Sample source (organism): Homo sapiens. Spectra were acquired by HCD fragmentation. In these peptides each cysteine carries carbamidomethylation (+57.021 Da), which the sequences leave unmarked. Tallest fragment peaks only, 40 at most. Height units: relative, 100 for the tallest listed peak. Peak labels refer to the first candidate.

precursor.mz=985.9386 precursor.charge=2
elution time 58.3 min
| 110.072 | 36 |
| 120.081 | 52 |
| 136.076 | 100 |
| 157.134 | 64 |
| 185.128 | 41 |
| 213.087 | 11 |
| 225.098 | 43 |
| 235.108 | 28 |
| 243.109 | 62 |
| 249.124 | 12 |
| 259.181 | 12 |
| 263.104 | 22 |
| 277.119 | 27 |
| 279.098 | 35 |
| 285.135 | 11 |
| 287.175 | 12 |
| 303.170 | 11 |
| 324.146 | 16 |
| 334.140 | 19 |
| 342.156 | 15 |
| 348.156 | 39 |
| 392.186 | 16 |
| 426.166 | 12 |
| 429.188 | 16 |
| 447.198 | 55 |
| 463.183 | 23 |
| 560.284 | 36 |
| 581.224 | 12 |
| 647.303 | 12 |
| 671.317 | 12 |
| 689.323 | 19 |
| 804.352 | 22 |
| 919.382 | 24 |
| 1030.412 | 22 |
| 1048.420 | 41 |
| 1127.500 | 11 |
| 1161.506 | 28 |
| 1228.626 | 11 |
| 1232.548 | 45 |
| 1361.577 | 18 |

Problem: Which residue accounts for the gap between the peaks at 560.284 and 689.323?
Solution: The match is glutamate (E): gap 129.039, residue mass 129.043.

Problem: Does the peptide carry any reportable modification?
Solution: No modification to report.

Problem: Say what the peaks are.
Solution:
243.109 y2 +HS
447.198 y4 +GF
560.284 y5 +L
689.323 y6 +E
804.352 y7 +D
919.382 y8 +D
1048.420 y9 +E
1161.506 y10 +L
1232.548 y11 +A
1361.577 y12 +E
185.128 b2 +AL
225.098 y2-H2O
429.188 y4-H2O
671.317 y6-H2O
1030.412 y9-H2O
157.134 a2
235.108 int. DF-CO
249.124 int. FE-CO
263.104 int. DF
277.119 int. FE
279.098 int. YD
285.135 int. FH
342.156 int. GFH
348.156 int. FEA
426.166 int. YDF
463.183 int. DFEA
110.072 imm H
120.081 imm F
136.076 imm Y

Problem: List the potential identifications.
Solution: ALYDFEALEDDELGFHS (almost certain, 99%)

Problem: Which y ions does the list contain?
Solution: y2, y4, y5, y6, y7, y8, y9, y10, y11 and y12.

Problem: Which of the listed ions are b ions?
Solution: b2.